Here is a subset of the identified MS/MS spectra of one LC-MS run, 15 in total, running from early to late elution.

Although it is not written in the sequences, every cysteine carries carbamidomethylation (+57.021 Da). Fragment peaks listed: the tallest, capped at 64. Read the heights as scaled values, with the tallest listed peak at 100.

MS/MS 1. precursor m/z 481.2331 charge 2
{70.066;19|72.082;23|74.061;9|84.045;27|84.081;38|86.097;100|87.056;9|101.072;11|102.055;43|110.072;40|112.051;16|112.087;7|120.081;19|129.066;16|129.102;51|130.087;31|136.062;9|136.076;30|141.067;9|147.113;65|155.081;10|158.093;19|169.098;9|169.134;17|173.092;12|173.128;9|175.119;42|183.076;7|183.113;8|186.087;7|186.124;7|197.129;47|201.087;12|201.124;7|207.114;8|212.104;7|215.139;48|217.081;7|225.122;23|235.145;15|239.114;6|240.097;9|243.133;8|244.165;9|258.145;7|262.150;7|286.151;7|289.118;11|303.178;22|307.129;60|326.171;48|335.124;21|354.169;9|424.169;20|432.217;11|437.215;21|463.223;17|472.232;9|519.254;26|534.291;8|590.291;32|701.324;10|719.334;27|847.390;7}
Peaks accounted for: {"E-H2O immonium": 84.045, "L/I immonium": 86.097, "Q immonium": 101.072, "a_1": 102.055, "R-NH3 immonium": 112.087, "y_1-NH3": 158.093, "y_1": 175.119, "a_2": 215.139, "b_2-H2O": 225.122, "b_2": 243.133, "y_2-NH3": 286.151, "y_2": 303.178, "b_3-H2O": 354.169, "y_3": 432.217, "precursor-H2O^2": 472.232, "y_4": 519.254, "y_5": 590.291, "y_6-H2O": 701.324, "y_6": 719.334}
Peptide call: ELEASEQR - secure, 99%
Monoisotopic mass: 960.4512 Da | Mass error: +0.4 ppm | Cleavages seen: 6 of 7 | Taxon: Caenorhabditis elegans

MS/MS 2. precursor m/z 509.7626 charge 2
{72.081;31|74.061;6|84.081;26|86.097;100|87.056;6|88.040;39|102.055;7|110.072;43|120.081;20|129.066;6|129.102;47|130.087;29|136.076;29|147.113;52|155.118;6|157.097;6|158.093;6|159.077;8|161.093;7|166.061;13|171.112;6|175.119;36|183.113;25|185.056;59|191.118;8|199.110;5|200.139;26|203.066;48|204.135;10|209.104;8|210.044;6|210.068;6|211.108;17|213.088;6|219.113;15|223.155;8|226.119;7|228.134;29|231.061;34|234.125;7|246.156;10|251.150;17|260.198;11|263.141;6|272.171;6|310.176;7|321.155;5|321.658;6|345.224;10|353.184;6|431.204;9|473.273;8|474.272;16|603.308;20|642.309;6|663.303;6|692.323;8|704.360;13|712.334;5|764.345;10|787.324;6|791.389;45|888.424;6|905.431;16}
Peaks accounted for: {"V immonium": 72.081, "T immonium": 74.061, "L/I immonium": 86.097, "N immonium": 87.056, "E immonium": 102.055, "y_1-NH3": 158.093, "y_1": 175.119, "a_2": 200.139, "b_2-NH3": 211.108, "b_2": 228.134, "y_2": 246.156, "y_3": 345.224, "y_4": 474.272, "y_5": 603.308, "y_6": 704.360, "y_7": 791.389, "y_8": 905.431}
Peptide call: LNSTEEVAR - secure, 99%
Monoisotopic mass: 1017.5091 Da | Mass error: +1.5 ppm | Cleavages seen: 8 of 8 | Taxon: Caenorhabditis elegans

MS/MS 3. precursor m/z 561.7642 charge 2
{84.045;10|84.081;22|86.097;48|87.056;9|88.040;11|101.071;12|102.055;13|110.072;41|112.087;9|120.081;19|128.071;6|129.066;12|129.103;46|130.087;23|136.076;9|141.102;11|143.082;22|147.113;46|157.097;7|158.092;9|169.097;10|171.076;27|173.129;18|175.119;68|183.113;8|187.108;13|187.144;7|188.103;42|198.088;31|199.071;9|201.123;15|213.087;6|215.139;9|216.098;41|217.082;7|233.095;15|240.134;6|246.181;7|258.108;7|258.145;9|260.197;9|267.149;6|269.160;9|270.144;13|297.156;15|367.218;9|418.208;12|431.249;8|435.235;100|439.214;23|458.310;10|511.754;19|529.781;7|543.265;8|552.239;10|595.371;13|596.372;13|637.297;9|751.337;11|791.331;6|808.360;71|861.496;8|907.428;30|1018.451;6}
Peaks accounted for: {"a_1": 87.056, "D immonium": 88.040, "R-NH3 immonium": 112.087, "int(VG-CO)": 129.103, "Y immonium": 136.076, "int(VG)": 157.097, "y_1-NH3": 158.092, "int(TV-CO)": 173.129, "y_1": 175.119, "int(TV-H2O)": 183.113, "a_2": 188.103, "b_2-H2O": 198.088, "b_2-NH3": 199.071, "int(TV)": 201.123, "int(DP)": 213.087, "b_2": 216.098, "int(TVG-H2O)": 240.134, "int(TVG)": 258.145, "b_3-H2O": 297.156, "y_3-NH3": 418.208, "y_3": 435.235, "y_5": 637.297, "y_6": 751.337, "y_7-NH3": 791.331, "y_7": 808.360, "y_8": 907.428}
Peptide call: NTVGNSDPYR - secure, 99%
Monoisotopic mass: 1121.5102 Da | Mass error: +3.3 ppm | Cleavages seen: 6 of 9 | Taxon: Caenorhabditis elegans

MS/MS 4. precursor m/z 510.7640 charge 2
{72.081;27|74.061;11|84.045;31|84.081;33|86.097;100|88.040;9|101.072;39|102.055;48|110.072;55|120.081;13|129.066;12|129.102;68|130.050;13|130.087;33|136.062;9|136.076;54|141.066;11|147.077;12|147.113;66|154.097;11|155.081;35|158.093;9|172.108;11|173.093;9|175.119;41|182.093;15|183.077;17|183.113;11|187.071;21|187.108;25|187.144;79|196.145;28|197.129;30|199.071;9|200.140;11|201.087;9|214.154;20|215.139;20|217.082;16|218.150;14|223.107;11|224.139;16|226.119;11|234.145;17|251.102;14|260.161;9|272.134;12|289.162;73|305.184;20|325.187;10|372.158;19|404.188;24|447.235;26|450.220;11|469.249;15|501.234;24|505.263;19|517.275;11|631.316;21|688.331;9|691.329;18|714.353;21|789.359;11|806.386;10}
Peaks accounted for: {"V immonium": 72.081, "a_1": 74.061, "E-H2O immonium": 84.045, "K-NH3 immonium": 84.081, "L/I immonium": 86.097, "D immonium": 88.040, "Q immonium": 101.072, "E immonium": 102.055, "y_1-H2O": 129.102, "y_1-NH3": 130.087, "y_1": 147.113, "a_2": 187.144, "b_2-H2O": 197.129, "b_2": 215.139, "y_2": 234.145, "b_3-H2O": 325.187, "y_4": 450.220, "y_7-NH3": 789.359, "y_7": 806.386}
Peptide call: TIQVEDTSK - secure, 98%
Monoisotopic mass: 1019.5135 Da | Mass error: -0.1 ppm | Cleavages seen: 4 of 8 | Taxon: Caenorhabditis elegans

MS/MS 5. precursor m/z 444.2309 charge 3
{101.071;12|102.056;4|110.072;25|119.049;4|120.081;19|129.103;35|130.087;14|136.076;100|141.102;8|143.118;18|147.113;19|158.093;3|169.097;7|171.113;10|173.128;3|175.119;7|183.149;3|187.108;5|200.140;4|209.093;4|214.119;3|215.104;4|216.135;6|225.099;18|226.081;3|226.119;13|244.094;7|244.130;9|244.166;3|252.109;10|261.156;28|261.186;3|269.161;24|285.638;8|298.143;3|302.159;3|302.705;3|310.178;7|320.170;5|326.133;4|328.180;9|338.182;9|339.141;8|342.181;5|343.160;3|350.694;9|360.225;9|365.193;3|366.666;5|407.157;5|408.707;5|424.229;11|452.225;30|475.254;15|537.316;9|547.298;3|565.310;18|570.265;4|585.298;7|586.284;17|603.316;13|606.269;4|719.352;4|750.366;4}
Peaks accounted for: {"Q immonium": 101.071, "H immonium": 110.072, "y_1-H2O": 129.103, "y_1-NH3": 130.087, "Y immonium": 136.076, "y_1": 147.113, "a_2": 173.128, "int(DV-CO)": 187.108, "int(VN)": 214.119, "int(DV)": 215.104, "int(SH)": 225.099, "int(QD)": 244.094, "y_2-NH3": 244.130, "int(HN)": 252.109, "y_2": 261.156, "y_5^2": 302.159, "b_3-H2O": 320.170, "b_3": 338.182, "int(SHN)": 339.141, "int(QDV)": 343.160, "y_3": 360.225, "int(HNI)": 365.193, "int(YQD)": 407.157, "a_4": 424.229, "b_4": 452.225, "y_4": 475.254, "a_5": 537.316, "b_5-H2O": 547.298, "b_5": 565.310, "y_5-H2O": 585.298, "y_5-NH3": 586.284, "y_5": 603.316}
Peptide call: LSHNIYQDVNK - secure, 99%
Monoisotopic mass: 1329.6677 Da | Mass error: +2.4 ppm | Cleavages seen: 8 of 10 | Taxon: Caenorhabditis elegans

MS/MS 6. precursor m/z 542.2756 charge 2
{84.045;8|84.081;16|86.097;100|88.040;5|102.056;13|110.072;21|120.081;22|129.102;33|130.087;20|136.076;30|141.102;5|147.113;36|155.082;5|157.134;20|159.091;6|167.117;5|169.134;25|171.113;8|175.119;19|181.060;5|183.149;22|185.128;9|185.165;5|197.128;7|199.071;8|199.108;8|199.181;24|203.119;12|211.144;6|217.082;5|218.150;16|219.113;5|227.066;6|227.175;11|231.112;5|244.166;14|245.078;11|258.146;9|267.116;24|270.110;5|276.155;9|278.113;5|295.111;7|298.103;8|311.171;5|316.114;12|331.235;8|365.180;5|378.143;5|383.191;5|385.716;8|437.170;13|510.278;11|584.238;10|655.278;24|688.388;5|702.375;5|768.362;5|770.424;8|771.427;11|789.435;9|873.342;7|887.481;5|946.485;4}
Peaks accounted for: {"E-H2O immonium": 84.045, "K-NH3 immonium": 84.081, "L/I immonium": 86.097, "E immonium": 102.056, "F immonium": 120.081, "y_1-H2O": 129.102, "y_1-NH3": 130.087, "y_1": 147.113, "y_2": 218.150, "b_2-CH4SO": 231.112, "a_2": 267.116, "b_2": 295.111, "y_3": 331.235, "precursor-CH4SO^2": 510.278, "y_6": 688.388, "y_7-H2O": 771.427, "y_7": 789.435}
Peptide call: M[Oxidation]FTEEVLAK - secure, 99%
Monoisotopic mass: 1082.5318 Da | Mass error: +4.5 ppm | Cleavages seen: 5 of 8 | Taxon: Caenorhabditis elegans

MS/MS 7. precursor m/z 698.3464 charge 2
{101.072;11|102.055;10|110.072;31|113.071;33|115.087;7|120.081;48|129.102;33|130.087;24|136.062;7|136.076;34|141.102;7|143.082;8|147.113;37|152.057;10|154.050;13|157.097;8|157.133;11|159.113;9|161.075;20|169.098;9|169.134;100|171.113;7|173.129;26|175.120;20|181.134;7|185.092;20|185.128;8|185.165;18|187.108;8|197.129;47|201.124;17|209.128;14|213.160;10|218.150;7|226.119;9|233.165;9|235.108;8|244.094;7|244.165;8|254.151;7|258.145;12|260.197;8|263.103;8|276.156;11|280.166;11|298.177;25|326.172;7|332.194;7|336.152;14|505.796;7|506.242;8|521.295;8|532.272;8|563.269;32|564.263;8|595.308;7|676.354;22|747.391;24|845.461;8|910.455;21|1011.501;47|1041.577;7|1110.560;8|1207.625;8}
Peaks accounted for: {"E immonium": 102.055, "y_1-H2O": 129.102, "y_1-NH3": 130.087, "Y immonium": 136.076, "y_1": 147.113, "a_2": 161.075, "y_2-H2O": 258.145, "y_2": 276.156, "int(PVT-H2O)": 280.166, "int(PVT)": 298.177, "y_4": 506.242, "y_5": 563.269, "y_11-H2O^2": 595.308, "y_6": 676.354, "y_7": 747.391, "y_8": 910.455, "y_9": 1011.501, "y_11": 1207.625}
Peptide call: GMPVTYAIGTEEK - secure, 99%
Monoisotopic mass: 1394.6752 Da | Mass error: +2.2 ppm | Cleavages seen: 9 of 12 | Taxon: Caenorhabditis elegans

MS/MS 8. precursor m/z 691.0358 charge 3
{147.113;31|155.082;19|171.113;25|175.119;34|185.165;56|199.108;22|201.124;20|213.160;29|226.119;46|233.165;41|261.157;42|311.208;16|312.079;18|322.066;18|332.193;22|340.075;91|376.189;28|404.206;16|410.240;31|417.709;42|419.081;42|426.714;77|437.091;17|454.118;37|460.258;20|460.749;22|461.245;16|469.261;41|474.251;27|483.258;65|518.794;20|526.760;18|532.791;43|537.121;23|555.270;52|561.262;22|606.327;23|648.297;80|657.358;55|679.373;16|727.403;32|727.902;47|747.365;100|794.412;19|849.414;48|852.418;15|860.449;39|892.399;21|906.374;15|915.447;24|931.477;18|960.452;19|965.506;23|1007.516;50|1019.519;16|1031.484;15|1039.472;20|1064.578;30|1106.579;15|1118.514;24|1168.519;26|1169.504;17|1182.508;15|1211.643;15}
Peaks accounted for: {"y_1": 147.113, "int(LV-CO)": 185.165, "int(LV)": 213.160, "y_2": 261.157, "y_3": 332.193, "b_6^2": 376.189, "b_7-H2O^2": 417.709, "b_7^2": 426.714, "b_8-H2O^2": 474.251, "b_8^2": 483.258, "b_9^2": 532.791, "y_5": 561.262, "b_10^2": 606.327, "y_6": 648.297, "y_7": 747.365, "b_7": 852.418, "y_8": 860.449, "y_16^2": 915.447, "b_8": 965.506, "y_9": 1007.516, "b_9": 1064.578, "y_10": 1106.579, "b_10": 1211.643}
Peptide call: KIEEHNTLVFIVSNDANK - secure, 99%
Monoisotopic mass: 2070.0746 Da | Mass error: +5.3 ppm | Cleavages seen: 12 of 17 | Taxon: Caenorhabditis elegans

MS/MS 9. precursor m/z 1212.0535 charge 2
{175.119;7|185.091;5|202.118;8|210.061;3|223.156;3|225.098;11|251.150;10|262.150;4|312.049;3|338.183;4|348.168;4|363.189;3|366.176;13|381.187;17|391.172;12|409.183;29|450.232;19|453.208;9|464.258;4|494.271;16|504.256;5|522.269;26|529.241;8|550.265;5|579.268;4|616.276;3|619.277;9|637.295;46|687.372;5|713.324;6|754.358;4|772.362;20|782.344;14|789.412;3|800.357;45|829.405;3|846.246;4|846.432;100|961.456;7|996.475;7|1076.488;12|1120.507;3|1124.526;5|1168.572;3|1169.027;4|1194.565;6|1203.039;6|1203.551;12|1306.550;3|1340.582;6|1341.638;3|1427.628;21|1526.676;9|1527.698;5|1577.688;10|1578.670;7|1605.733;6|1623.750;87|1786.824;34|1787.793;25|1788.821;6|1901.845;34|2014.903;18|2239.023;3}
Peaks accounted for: {"y_1": 175.119, "b_2": 185.091, "int(HL-CO)": 223.156, "int(SH)": 225.098, "int(HL)": 251.150, "y_2": 262.150, "int(SHL)": 338.183, "int(HLD)": 366.176, "a_4": 381.187, "b_4-H2O": 391.172, "b_4": 409.183, "y_4": 450.232, "int(SHLD)": 453.208, "a_5": 494.271, "b_5-H2O": 504.256, "b_5": 522.269, "int(HLDY)": 529.241, "int(PSHLD)": 550.265, "y_5": 579.268, "b_6-H2O": 619.277, "b_6": 637.295, "int(PSHLDY)": 713.324, "a_7": 772.362, "b_7-H2O": 782.344, "y_7": 789.412, "b_7": 800.357, "y_8-NH3": 829.405, "y_8": 846.432, "y_9": 961.456, "b_9": 996.475, "y_19^2": 1076.488, "y_10": 1124.526, "b_11-H2O": 1194.565, "precursor-H2O^2": 1203.039, "precursor-NH3^2": 1203.551, "y_12": 1340.582, "y_13": 1427.628, "y_14": 1526.676, "b_14": 1577.688, "y_15-H2O": 1605.733, "y_15": 1623.750, "y_16": 1786.824, "y_17": 1901.845, "y_18": 2014.903, "y_20": 2239.023}
Peptide call: SPSHLDYPVSESYDGPLESTSR - secure, 99%
Monoisotopic mass: 2422.0925 Da | Mass error: -0.0 ppm | Cleavages seen: 17 of 21 | Taxon: Caenorhabditis elegans

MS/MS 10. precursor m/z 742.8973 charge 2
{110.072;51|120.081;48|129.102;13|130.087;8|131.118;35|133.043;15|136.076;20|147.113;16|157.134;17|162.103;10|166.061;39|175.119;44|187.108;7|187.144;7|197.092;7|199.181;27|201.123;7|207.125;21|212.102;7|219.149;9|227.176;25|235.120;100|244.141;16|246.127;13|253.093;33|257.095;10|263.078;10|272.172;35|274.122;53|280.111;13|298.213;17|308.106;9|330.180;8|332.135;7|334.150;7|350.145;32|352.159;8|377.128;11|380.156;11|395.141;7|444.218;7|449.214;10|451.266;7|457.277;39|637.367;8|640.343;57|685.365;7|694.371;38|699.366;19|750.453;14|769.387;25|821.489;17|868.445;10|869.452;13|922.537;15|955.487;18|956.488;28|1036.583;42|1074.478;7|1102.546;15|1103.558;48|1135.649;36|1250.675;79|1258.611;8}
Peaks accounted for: {"H immonium": 110.072, "Y immonium": 136.076, "y_1": 175.119, "a_2": 207.125, "b_2": 235.120, "b_3-H2O": 332.135, "b_3": 350.145, "int(HDV)": 352.159, "b_4": 449.214, "y_3": 451.266, "y_5": 637.367, "y_12-H2O^2": 685.365, "y_12^2": 694.371, "y_6": 750.453, "y_7": 821.489, "y_8": 922.537, "y_9": 1036.583, "y_10": 1135.649, "y_11": 1250.675}
Peptide call: PHDVNTALSVYLR - probable, 90%
Monoisotopic mass: 1483.7783 Da | Mass error: +1.2 ppm | Cleavages seen: 10 of 12

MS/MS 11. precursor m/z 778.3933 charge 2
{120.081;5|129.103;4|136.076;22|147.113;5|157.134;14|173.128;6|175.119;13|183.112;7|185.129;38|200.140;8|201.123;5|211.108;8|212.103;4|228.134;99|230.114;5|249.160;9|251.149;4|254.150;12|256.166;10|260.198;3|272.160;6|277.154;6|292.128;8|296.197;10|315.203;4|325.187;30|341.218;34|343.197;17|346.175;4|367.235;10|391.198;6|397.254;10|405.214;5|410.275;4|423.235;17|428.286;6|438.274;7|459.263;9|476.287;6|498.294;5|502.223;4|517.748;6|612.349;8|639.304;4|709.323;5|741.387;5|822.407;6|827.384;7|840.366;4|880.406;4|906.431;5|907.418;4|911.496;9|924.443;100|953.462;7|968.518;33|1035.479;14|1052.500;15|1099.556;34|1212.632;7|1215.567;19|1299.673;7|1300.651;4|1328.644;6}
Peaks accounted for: {"F immonium": 120.081, "Y immonium": 136.076, "y_1": 175.119, "a_2": 200.140, "b_2-NH3": 211.108, "b_2": 228.134, "int(LY-CO)": 249.160, "int(LY)": 277.154, "int(YQ)": 292.128, "b_3": 341.218, "int(NLY)": 391.198, "int(LYQ)": 405.214, "y_3": 423.235, "y_9-H2O^2": 517.748, "y_5": 639.304, "y_7": 827.384, "y_8-H2O": 906.431, "y_8-NH3": 907.418, "y_8": 924.443, "y_9-NH3": 1035.479, "y_9": 1052.500, "y_10": 1215.567, "y_11": 1328.644}
Peptide call: LNLYQPSTTDTFR - secure, 99%
Monoisotopic mass: 1554.7678 Da | Mass error: +2.7 ppm | Cleavages seen: 8 of 12 | Taxon: Caenorhabditis elegans

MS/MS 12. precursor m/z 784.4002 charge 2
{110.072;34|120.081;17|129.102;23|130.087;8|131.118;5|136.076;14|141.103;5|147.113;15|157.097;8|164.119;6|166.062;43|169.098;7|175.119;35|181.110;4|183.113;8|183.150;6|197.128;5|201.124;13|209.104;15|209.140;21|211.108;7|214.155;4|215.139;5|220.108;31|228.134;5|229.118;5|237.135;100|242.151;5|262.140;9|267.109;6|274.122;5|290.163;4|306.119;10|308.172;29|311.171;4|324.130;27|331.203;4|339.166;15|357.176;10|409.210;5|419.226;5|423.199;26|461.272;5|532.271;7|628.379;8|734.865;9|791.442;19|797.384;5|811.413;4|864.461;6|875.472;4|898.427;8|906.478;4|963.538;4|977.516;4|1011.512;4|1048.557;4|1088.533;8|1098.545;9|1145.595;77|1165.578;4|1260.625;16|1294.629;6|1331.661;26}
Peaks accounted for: {"H immonium": 110.072, "F immonium": 120.081, "int(PA-CO)": 141.103, "int(PA)": 169.098, "y_1": 175.119, "int(HA-CO)": 181.110, "int(LD-CO)": 201.124, "int(HA)": 209.104, "a_2": 209.140, "int(QI-CO)": 214.155, "int(LD)": 229.118, "b_2": 237.135, "int(QI)": 242.151, "b_3-H2O": 290.163, "b_3": 308.172, "int(HAD)": 324.130, "b_4": 423.199, "y_13^2": 734.865, "y_6": 791.442, "y_7": 906.478, "y_8": 977.516, "y_10": 1145.595, "y_11": 1260.625, "y_12": 1331.661}
Peptide call: VHADPAADFQILDR - secure, 99%
Monoisotopic mass: 1566.7791 Da | Mass error: +4.3 ppm | Cleavages seen: 8 of 13 | Taxon: Caenorhabditis elegans

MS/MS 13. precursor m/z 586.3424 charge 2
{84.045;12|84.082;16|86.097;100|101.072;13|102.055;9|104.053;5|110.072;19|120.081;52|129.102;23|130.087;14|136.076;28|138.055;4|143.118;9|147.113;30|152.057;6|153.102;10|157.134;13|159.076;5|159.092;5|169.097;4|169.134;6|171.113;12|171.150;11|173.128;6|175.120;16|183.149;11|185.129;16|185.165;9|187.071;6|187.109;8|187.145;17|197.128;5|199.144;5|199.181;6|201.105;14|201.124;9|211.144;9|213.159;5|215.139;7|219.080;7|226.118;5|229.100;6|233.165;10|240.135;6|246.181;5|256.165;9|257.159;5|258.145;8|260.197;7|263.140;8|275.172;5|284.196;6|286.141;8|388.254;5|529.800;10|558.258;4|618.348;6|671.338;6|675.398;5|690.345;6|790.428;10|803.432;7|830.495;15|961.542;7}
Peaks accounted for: {"E-H2O immonium": 84.045, "K-NH3 immonium": 84.082, "L/I immonium": 86.097, "Q immonium": 101.072, "E immonium": 102.055, "M immonium": 104.053, "y_1-H2O": 129.102, "y_1-NH3": 130.087, "y_1": 147.113, "a_2": 183.149, "b_2": 211.144, "y_2-H2O": 257.159, "y_2-NH3": 258.145, "y_2": 275.172, "y_3": 388.254, "y_9^2": 529.800, "int(PMSIE)": 558.258, "b_6": 671.338, "y_7": 830.495, "y_8": 961.542}
Peptide call: IPMSIEIIQK - secure, 99%
Monoisotopic mass: 1170.6682 Da | Mass error: +1.7 ppm | Cleavages seen: 7 of 9 | Taxon: Caenorhabditis elegans

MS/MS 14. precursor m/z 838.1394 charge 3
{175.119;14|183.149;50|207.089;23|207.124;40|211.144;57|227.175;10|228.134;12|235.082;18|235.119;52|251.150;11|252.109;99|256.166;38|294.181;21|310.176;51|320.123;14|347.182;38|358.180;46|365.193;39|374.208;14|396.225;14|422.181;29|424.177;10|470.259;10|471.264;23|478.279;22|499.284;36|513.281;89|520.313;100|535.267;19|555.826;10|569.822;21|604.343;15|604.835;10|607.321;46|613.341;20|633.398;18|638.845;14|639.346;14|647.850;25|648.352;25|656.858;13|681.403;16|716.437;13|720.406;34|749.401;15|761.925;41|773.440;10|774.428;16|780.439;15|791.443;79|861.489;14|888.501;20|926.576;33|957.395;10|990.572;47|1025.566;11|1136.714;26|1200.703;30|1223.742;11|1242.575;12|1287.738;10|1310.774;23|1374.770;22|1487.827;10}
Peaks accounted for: {"int(PL-CO)": 183.149, "int(PH-CO)": 207.124, "int(PL)": 211.144, "int(LL)": 227.175, "int(NL)": 228.134, "b_2-NH3": 235.082, "int(PH)": 235.119, "int(HL)": 251.150, "b_2": 252.109, "y_2": 310.176, "b_3-H2O": 347.182, "int(PIM[Oxidation])": 358.180, "b_3": 365.193, "int(PIY)": 374.208, "b_7^2": 396.225, "int(NLLE)": 470.259, "int(LPIM[Oxidation])": 471.264, "b_4": 478.279, "b_9^2": 513.281, "y_4": 520.313, "b_10^2": 569.822, "b_5": 607.321, "b_11^2": 613.341, "y_5": 633.398, "b_12-H2O^2": 647.850, "b_12^2": 656.858, "int(PLPIM[Oxidation]L)": 681.403, "y_6-CH4SO": 716.437, "b_6": 720.406, "b_14^2": 761.925, "b_7-H2O": 773.440, "y_6": 780.439, "b_7": 791.443, "y_15^2": 861.489, "b_8": 888.501, "y_8-CH4SO": 926.576, "y_8": 990.572, "b_9": 1025.566, "y_10-CH4SO": 1136.714, "y_10": 1200.703, "y_11-CH4SO": 1223.742, "y_11": 1287.738, "y_12-CH4SO": 1310.774, "y_12": 1374.770}
Peptide call: HNLLEIAPHLSSPLPIM[Oxidation]LPIYK - secure, 99%
Monoisotopic mass: 2511.3923 Da | Mass error: +1.6 ppm | Cleavages seen: 16 of 21 | Taxon: Caenorhabditis elegans
Likely co-fragmented peptide: FDGLLLSGLPTASSDASQTLISCR [z=3] - y_1 175.119, b_3 320.123, y_3 422.181, y_4 535.267, y_5 648.352, y_6 749.401

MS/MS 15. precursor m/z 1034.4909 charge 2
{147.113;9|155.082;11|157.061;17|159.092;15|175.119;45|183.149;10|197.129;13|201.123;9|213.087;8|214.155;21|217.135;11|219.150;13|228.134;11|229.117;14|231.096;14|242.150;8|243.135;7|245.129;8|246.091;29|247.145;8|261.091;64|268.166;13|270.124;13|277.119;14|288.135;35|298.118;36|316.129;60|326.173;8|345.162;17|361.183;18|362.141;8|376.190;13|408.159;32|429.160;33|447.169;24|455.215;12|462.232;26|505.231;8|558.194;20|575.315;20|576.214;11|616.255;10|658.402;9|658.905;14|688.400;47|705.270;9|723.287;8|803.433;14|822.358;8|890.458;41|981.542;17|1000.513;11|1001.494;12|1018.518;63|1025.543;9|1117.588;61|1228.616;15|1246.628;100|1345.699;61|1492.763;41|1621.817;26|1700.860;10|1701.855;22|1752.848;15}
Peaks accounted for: {"W immonium": 159.092, "y_1": 175.119, "int(VE-CO)": 201.123, "int(FV-CO)": 219.150, "int(VQ)": 228.134, "int(VE)": 229.117, "int(FV)": 247.145, "int(ME)": 261.091, "int(EF)": 277.119, "a_2": 288.135, "b_2-H2O": 298.118, "b_2": 316.129, "y_3": 361.183, "int(EFV)": 376.190, "int(MEF)": 408.159, "b_3-H2O": 429.160, "b_3": 447.169, "y_4": 462.232, "int(EFVE)": 505.231, "y_5": 575.315, "b_4": 576.214, "y_6": 688.400, "b_5-H2O": 705.270, "b_5": 723.287, "y_7": 803.433, "y_8": 890.458, "y_9-H2O": 1000.513, "y_9-NH3": 1001.494, "y_9": 1018.518, "y_10": 1117.588, "y_11-H2O": 1228.616, "y_11": 1246.628, "y_12": 1345.699, "y_13": 1492.763, "y_14": 1621.817, "y_15": 1752.848}
Peptide call: EWMEFVEVQSDILTGER - secure, 99%
Monoisotopic mass: 2066.9619 Da | Mass error: +2.6 ppm | Cleavages seen: 14 of 16 | Taxon: Caenorhabditis elegans

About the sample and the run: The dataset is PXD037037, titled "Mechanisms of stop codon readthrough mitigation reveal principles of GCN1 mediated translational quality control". The study's record names Caenorhabditis elegans and Homo sapiens. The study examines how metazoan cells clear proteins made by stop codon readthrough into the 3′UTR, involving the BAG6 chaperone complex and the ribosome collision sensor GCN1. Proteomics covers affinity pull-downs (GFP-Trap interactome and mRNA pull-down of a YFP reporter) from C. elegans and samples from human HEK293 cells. Proteolysis: trypsin. How were the spectra acquired? On Q Exactive HF, using HCD.